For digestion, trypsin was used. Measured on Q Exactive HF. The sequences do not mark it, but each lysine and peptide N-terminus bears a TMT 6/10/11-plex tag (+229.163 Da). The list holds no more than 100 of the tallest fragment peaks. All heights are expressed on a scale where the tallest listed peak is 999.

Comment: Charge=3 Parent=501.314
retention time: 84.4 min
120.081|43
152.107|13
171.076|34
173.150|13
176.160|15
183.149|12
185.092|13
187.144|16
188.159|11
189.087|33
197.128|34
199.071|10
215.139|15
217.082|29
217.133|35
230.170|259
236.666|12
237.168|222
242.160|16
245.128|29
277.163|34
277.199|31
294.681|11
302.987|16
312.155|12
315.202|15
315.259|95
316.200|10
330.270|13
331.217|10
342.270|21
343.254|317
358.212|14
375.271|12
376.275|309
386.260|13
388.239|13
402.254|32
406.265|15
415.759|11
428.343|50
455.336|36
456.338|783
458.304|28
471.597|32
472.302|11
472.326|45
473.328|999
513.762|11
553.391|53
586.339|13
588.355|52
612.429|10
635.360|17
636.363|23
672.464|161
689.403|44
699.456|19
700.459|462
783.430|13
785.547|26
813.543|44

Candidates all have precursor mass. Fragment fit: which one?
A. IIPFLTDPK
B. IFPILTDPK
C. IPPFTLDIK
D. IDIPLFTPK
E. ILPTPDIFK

Answer: A (IIPFLTDPK). A count of matched b and y ions gives 11 for A, 9 for B, 2 for C, 4 for D and 4 for E.

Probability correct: 99%
Labelled peaks:
120.081  imm F
187.144  internal-LT-CO
189.087  internal-TD-CO
197.128  internal-LT-H2O
199.071  internal-TD-H2O
215.139  internal-LT
217.082  internal-TD
217.133  internal-PF-CO
230.170  intact tag
237.168  y2++
245.128  internal-PF
294.681  y3++
315.259  a1
343.254  b1
358.212  internal-IPF
376.275  y1
428.343  a2
456.338  b2
473.328  y2
553.391  b3
588.355  y3
672.464  a4
689.403  y4
700.459  b4
785.547  a5
813.543  b5